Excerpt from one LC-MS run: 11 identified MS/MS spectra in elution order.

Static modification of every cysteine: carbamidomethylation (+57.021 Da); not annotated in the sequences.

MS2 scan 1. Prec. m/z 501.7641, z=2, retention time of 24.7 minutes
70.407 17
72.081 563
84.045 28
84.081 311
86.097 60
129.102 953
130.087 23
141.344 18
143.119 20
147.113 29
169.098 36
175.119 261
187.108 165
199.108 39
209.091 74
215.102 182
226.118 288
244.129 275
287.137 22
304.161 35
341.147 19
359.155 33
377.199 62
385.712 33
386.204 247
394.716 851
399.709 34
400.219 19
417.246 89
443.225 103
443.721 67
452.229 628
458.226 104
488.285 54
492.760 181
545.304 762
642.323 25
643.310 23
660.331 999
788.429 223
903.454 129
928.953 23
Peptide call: VDKDGALER
How sure: very strong
Peak annotations: 72.081 is imm V; 84.045 is imm E-H2O; 84.081 is imm K-NH3; 86.097 is imm L/I; 175.119 is y1+; 187.108 is a2+; 215.102 is b2+; 244.129 is internal DK; 287.137 is y2-NH3+; 304.161 is y2+; 359.155 is internal DKD; 385.712 is y7-H2O++; 386.204 is y7-NH3++; 394.716 is y7++; 400.219 is y3-NH3+; 417.246 is y3+; 443.225 is y8-H2O++; 443.721 is y8-NH3++; 452.229 is y8++; 458.226 is b4+; 488.285 is y4+; 492.760 is prec-H2O++; 545.304 is y5+; 642.323 is y6-H2O+; 643.310 is y6-NH3+; 660.331 is y6+; 788.429 is y7+; 903.454 is y8+

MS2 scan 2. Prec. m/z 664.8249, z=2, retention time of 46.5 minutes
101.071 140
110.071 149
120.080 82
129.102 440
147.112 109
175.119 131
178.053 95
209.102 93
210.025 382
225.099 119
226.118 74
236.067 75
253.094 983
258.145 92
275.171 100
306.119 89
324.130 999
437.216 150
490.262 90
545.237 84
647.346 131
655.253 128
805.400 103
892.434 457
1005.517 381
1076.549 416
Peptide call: DHAISSDLSQQK
How sure: very strong
Peak annotations: 101.071 is imm Q; 110.071 is imm H; 129.102 is y1-H2O+; 147.112 is y1+; 209.102 is internal HA; 225.099 is a2+; 253.094 is b2+; 258.145 is y2-NH3+; 275.171 is y2+; 306.119 is b3-H2O+; 324.130 is b3+; 437.216 is b4+; 490.262 is y4+; 805.400 is y7+; 892.434 is y8+; 1005.517 is y9+; 1076.549 is y10+

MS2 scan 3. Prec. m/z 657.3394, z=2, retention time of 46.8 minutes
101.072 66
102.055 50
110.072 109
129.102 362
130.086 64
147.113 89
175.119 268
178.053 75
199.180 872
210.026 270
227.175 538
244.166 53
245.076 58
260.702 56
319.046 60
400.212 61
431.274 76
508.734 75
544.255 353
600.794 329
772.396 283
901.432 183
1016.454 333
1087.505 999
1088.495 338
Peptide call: ILADEDPEKQR
How sure: very strong
Peak annotations: 101.072 is imm Q; 102.055 is imm E; 175.119 is y1+; 199.180 is a2+; 227.175 is b2+; 245.076 is internal DE; 431.274 is y3+; 508.734 is y8++; 544.255 is y9++; 600.794 is y10++; 772.396 is y6+; 901.432 is y7+; 1016.454 is y8+; 1087.505 is y9+

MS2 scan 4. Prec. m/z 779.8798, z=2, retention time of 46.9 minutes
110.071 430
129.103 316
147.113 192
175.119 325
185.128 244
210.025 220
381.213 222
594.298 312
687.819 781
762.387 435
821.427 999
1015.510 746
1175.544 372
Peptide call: IAAQCGHGAVGAYQR
How sure: strong
Peak annotations: 110.071 is imm H; 175.119 is y1+; 185.128 is b2+; 594.298 is y5+; 687.819 is y13++; 821.427 is y8+; 1015.510 is y10+; 1175.544 is y11+

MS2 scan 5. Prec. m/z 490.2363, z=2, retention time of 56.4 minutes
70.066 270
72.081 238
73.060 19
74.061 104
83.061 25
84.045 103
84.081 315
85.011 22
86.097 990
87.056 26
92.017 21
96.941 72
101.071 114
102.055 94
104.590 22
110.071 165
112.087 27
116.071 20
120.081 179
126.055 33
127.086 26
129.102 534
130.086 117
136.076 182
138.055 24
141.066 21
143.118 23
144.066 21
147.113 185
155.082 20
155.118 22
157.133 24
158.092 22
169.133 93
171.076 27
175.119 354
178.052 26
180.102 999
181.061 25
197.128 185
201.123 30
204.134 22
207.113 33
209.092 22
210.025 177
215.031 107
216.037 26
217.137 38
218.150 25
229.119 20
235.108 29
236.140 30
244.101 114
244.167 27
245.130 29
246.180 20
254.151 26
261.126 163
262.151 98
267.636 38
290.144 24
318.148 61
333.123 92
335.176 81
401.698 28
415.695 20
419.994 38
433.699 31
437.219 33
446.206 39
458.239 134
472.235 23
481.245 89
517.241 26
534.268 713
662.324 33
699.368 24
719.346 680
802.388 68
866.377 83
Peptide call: LM[Oxidation]GQPFDR
How sure: very strong
Peak annotations: 70.066 is imm P; 84.045 is imm Q-NH3; 86.097 is imm L/I; 101.071 is imm Q; 112.087 is imm R-NH3; 120.081 is imm F; 158.092 is y1-NH3+; 175.119 is y1+; 197.128 is b2-CH4SO+; 245.130 is internal PF; 254.151 is b3-CH4SO+; 261.126 is b2+; 267.636 is y4++; 290.144 is y2+; 318.148 is b3+; 333.123 is internal M[Oxidation]GQ; 401.698 is y7-CH4SO++; 433.699 is y7++; 446.206 is b4+; 458.239 is prec-CH4SO++; 517.241 is y4-NH3+; 534.268 is y4+; 662.324 is y5+; 719.346 is y6+; 802.388 is y7-CH4SO+; 866.377 is y7+

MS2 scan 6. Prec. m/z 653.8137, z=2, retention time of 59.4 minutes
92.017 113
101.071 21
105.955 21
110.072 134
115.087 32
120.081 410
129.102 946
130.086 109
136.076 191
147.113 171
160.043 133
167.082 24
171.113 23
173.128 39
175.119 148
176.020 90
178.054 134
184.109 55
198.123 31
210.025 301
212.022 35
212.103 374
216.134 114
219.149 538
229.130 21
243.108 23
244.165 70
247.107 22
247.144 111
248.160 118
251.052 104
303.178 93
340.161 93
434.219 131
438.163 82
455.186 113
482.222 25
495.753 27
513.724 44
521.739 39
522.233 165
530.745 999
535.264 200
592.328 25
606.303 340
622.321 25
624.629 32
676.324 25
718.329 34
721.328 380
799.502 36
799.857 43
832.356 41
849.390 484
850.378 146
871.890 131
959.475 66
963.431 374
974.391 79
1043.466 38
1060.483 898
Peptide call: FVPNQDATMQR
How sure: very strong
Peak annotations: 101.071 is imm Q; 120.081 is imm F; 175.119 is y1+; 184.109 is internal PN-CO; 212.103 is internal PN; 219.149 is a2+; 243.108 is internal NQ; 247.144 is b2+; 303.178 is y2+; 340.161 is internal PNQ; 434.219 is y3+; 455.186 is internal PNQD; 482.222 is y8++; 521.739 is y9-H2O++; 522.233 is y9-NH3++; 530.745 is y9++; 535.264 is y4+; 606.303 is y5+; 721.328 is y6+; 832.356 is y7-NH3+; 849.390 is y7+; 963.431 is y8+; 1043.466 is y9-NH3+; 1060.483 is y9+

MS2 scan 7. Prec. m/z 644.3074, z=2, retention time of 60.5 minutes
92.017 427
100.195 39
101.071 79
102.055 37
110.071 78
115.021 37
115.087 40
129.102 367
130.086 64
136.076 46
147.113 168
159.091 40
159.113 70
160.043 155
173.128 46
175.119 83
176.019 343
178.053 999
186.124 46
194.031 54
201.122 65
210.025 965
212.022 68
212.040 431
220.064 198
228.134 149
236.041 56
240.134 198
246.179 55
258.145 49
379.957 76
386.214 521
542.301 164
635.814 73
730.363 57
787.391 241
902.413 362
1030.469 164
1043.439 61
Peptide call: GTVQDGGMGVPGGR
How sure: strong
Peak annotations: 101.071 is imm Q; 175.119 is y1+; 240.134 is b3-H2O+; 258.145 is b3+; 386.214 is y4+; 542.301 is y6+; 730.363 is y8+; 787.391 is y9+; 902.413 is b10+; 1030.469 is y11+

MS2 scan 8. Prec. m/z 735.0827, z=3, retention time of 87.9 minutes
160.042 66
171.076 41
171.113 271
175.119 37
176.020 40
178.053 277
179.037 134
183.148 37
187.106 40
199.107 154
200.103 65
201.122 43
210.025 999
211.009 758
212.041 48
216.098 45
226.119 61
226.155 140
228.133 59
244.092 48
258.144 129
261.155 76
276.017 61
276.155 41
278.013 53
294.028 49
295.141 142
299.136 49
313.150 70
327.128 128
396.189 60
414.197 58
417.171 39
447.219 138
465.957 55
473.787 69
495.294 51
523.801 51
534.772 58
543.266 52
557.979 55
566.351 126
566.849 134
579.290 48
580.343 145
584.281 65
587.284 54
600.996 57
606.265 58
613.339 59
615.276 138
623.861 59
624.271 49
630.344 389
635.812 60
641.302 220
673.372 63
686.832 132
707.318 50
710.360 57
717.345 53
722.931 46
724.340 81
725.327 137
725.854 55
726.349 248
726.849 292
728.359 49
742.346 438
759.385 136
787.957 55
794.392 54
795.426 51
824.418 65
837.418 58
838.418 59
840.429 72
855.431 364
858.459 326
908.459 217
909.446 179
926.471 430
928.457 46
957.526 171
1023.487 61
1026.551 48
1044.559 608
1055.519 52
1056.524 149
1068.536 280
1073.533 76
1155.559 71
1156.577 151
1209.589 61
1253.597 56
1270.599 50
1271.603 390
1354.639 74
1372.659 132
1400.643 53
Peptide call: IGPKKPLPDNVSVVEPKEEK
How sure: strong
Peak annotations: 171.113 is b2+; 258.144 is y2-H2O+; 276.155 is y2+; 473.787 is b9++; 580.343 is b11++; 623.861 is b12++; 630.344 is y5+; 722.931 is b14++; 759.385 is y6+; 858.459 is y7+; 957.526 is y8+; 1026.551 is y9-H2O+; 1044.559 is y9+

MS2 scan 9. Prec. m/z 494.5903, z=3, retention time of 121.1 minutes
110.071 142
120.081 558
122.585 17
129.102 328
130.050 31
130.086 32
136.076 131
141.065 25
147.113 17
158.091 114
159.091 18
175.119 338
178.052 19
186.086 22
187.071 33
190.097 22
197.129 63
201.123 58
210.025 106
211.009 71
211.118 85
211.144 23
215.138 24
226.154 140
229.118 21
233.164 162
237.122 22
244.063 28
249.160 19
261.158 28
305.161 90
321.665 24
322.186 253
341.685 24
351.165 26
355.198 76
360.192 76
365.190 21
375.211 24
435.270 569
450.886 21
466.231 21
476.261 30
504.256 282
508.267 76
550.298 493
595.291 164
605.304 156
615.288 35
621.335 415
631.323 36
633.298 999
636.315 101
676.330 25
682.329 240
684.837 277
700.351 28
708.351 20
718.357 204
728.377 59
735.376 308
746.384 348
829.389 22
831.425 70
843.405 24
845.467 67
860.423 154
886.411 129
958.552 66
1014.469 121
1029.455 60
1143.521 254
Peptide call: IPKEQGFSSFWR
How sure: strong
Could also be: IPKEQGFSSWFR (very weak)
Peak annotations, taking the likeliest candidate: 120.081 is imm F; 158.091 is y1-NH3+; 159.091 is imm W; 175.119 is y1+; 211.144 is b2+; 355.198 is internal PKE; 508.267 is y3+; 595.291 is y4+; 636.315 is y10++; 676.330 is y11-NH3++; 682.329 is y5+; 684.837 is y11++; 829.389 is y6+; 886.411 is y7+; 1014.469 is y8+; 1143.521 is y9+
Probably co-isolated: ARFEELNADLFR (3+), giving 322.186 is y2+; 375.211 is b3+; 435.270 is y3+; 504.256 is b4+; 550.298 is y4+; 621.335 is y5+; 633.298 is b5+; 735.376 is y6+; 746.384 is b6+; 860.423 is b7+

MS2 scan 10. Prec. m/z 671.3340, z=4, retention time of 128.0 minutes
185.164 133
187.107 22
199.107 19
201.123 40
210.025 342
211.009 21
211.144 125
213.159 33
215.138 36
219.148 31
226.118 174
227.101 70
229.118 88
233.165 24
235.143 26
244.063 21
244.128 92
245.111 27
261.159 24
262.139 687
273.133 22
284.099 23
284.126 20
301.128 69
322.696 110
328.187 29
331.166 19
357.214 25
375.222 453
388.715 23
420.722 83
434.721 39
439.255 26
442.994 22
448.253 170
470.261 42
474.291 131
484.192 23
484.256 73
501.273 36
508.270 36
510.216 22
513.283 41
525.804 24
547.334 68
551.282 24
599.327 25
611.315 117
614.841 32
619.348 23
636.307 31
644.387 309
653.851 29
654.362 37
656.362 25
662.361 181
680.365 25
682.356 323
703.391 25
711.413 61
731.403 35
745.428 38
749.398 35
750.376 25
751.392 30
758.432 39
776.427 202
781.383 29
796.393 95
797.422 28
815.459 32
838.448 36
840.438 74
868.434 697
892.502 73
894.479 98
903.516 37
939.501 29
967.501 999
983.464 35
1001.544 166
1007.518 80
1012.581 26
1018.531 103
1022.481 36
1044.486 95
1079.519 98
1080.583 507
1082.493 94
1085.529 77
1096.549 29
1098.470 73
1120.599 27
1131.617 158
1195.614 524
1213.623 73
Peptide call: VIYHPEGPEGPEQELDFTPPFKR
How sure: strong
Peak annotations: 185.164 is a2+; 213.159 is b2+; 322.696 is y5++; 513.283 is b4+; 547.334 is y4+; 644.387 is y5+; 680.365 is y11-H2O++; 745.428 is y6+; 796.393 is b7+; 892.502 is y7+; 1007.518 is y8+; 1022.481 is b9+; 1079.519 is b10+; 1085.529 is y19++; 1120.599 is y9+

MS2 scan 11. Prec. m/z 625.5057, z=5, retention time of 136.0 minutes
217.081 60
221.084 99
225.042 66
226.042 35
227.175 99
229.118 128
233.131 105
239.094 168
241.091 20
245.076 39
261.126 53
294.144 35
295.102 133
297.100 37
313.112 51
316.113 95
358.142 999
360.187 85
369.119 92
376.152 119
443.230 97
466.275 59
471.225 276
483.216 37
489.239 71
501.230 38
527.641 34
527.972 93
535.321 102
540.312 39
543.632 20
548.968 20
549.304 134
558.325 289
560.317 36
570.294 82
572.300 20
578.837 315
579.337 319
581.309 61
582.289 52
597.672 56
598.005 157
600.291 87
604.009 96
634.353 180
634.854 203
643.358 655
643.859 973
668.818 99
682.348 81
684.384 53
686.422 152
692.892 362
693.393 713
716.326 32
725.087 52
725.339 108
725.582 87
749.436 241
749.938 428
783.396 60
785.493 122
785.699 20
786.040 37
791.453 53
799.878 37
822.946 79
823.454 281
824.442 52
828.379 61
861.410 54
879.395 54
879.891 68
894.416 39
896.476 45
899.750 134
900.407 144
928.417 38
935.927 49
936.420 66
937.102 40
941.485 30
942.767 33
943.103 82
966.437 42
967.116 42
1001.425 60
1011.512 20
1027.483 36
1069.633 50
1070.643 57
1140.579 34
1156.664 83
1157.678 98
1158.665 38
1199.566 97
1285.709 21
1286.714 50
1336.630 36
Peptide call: LIAEDVQDRNVLCNFHGMDLTTDKYR
How sure: strong
Peak annotations: 227.175 is b2+; 466.275 is y3+; 581.309 is y4+; 600.291 is y10++; 668.818 is y11++; 682.348 is y5+; 783.396 is y6+; 785.699 is y19+++; 786.040 is y19+++ isotope; 828.379 is y20+++; 861.410 is y21+++; 879.395 is y14++; 879.891 is y14++ isotope; 896.476 is y7+; 899.750 is y22+++; 935.927 is y15++; 942.767 is y23+++; 943.103 is y23+++ isotope; 966.437 is y24+++; 1011.512 is y8+; 1199.566 is y10+; 1336.630 is y11+

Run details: The sample was sourced from Drosophila melanogaster. Experimental condition: material: whole larvae lysate; extract: anti-Myc immunoprecipitation. Protein digestion was performed with trypsin. MS used: Q Exactive.